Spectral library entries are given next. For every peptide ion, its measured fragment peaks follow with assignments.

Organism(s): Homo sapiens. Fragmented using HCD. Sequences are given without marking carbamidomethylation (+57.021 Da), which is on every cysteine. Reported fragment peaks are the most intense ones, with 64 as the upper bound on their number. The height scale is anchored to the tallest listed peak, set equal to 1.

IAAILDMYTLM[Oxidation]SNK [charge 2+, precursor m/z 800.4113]
1231.581 0.647 (y10) / 1119.497 0.475 (y9 13C) / 1118.495 0.474 (y9) / 1003.461 0.210 (y8) / 872.433 0.398 (y7) / 820.952 0.123
709.353 0.220 (y6) / 706.432 0.165 / 608.313 0.148 (y5) / 495.226 0.413 (y4) / 369.253 0.455 (b4) / 348.189 0.202 (y3)
345.212 0.123 / 341.257 0.576 (a4) / 282.919 0.107 / 256.167 1.000 (b3) / 227.042 0.099 / 214.199 0.086
208.833 0.087 / 185.130 0.642 (b2) / 157.134 0.227 (a2) / 136.077 0.176 (immonium Y) / 129.103 0.136 (y1-H2O) / 120.081 0.090
110.072 0.063
ID confidence: 0.99